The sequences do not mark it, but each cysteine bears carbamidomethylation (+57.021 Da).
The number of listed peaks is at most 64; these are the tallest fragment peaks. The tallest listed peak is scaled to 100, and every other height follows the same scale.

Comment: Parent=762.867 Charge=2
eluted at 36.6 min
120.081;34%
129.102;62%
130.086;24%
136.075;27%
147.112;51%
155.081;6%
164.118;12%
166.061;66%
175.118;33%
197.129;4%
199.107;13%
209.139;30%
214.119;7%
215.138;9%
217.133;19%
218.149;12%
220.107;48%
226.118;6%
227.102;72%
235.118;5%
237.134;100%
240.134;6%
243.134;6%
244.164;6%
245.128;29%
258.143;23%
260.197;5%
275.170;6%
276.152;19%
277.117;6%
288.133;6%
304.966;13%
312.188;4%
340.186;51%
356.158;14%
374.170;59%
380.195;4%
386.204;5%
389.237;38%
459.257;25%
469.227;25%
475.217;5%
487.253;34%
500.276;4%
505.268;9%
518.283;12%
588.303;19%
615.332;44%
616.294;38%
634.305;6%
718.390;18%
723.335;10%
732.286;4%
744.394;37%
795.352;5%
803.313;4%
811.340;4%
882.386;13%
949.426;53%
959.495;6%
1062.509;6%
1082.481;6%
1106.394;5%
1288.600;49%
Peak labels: 147.112 y1; 218.149 y2; 723.335 y7; 949.426 y9; 475.217 y9++; 1062.509 y10; 1288.600 y12; 237.134 b2; 129.102 y1-H2O; 130.086 y1-NH3; 487.253 y5-H2O; 209.139 a2; 340.186 internal PEI; 469.227 internal EIPE
Suggested sequence: VHPEIPESMSAEAK 99%
PTMs: none
Theoretical neutral mass: 1523.7290 Da
Bonds covered: 6 of 13
Neutral mass: 1523.719 Da
Stretches of unproven order: V1-H2, P3-E4, P6-E7, S8-E12

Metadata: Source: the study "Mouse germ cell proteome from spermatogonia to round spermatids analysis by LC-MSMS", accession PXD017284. The sample was sourced from Mus musculus. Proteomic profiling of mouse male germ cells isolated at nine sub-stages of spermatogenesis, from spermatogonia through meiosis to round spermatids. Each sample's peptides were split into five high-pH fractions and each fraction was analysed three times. Conditions of this sample: material: male germ cells; fraction: fraction 1. The digestion used trypsin. Precursors were fragmented using HCD; instrument: Q Exactive HF.